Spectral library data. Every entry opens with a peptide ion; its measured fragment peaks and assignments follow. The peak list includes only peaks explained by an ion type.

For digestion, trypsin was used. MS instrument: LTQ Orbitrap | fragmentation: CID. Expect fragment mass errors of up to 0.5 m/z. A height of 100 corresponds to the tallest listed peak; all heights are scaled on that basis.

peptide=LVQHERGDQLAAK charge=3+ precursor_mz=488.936
	{185.2, 10} = a_2
	{213.1, 6} = b_2
	{451.5, 11} = y_12^3
	{468.3, 13} = b_8^2
	{553.8, 5} = y_10-H2O^2
	{562.8, 22} = y_10^2
	{624.6, 18} = b_11^2
	{627.0, 100} = y_11^2
	{659.8, 13} = b_12^2
	{676.6, 20} = y_12^2
Certainty: 99%

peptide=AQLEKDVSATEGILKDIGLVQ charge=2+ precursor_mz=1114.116
	{626.3, 15} = y_6-H2O
	{685.4, 18} = b_6
	{772.4, 14} = y_7
	{784.4, 23} = b_7
	{885.5, 24} = y_8
	{991.7, 42} = b_19^2
	{1014.5, 12} = y_19^2
	{1041.0, 100} = b_20^2
	{1055.6, 21} = y_10
	{1056.6, 12} = y_10 M+1
	{1172.5, 16} = b_11
	{1285.6, 15} = y_12
	{1342.6, 32} = b_13
	{1343.6, 12} = b_13 M+1
	{1443.7, 15} = y_14
	{1455.7, 32} = b_14
	{1456.8, 12} = b_14 M+1
	{1542.8, 16} = y_15
	{1698.7, 30} = b_16
	{1699.7, 14} = b_16 M+1
Certainty: 99%

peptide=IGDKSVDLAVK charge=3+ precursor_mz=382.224
	{317.2, 5} = y_3
	{358.3, 5} = b_7^2
	{487.9, 16} = y_9^2
	{507.4, 9} = y_10-H2O^2
	{516.4, 100} = y_10^2
	{545.3, 7} = y_5
	{546.3, 1} = y_5 M+1
	{715.3, 2} = b_7
Certainty: 99%

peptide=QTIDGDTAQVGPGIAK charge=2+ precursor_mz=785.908
	{440.2, 16} = b_4-H2O
	{485.4, 19} = y_5
	{542.3, 96} = y_6
	{543.4, 12} = y_6 M+1
	{612.3, 13} = b_6-H2O
	{641.4, 34} = y_7
	{671.5, 5} = y_14^2
	{714.3, 14} = b_7-NH3
	{752.4, 7} = y_8-NH3
	{769.5, 28} = y_8
	{770.5, 6} = y_8 M+1
	{777.0, 100} = precursor-H2O^2
	{840.5, 20} = y_9
	{912.5, 5} = b_9-H2O
	{930.3, 6} = b_9
	{941.5, 31} = y_10
	{942.5, 9} = y_10 M+1
	{1011.4, 15} = b_10-H2O
	{1012.4, 52} = b_10-NH3
	{1013.4, 11} = b_10-NH3 M+1
	{1029.4, 12} = b_10
	{1056.6, 5} = y_11
	{1069.5, 5} = b_11-NH3
	{1113.5, 30} = y_12
	{1114.6, 11} = y_12 M+1
	{1228.6, 15} = y_13
	{1335.7, 6} = b_14-H2O
	{1336.6, 9} = b_14-NH3
	{1341.6, 8} = y_14
	{1353.6, 7} = b_14
Certainty: 99%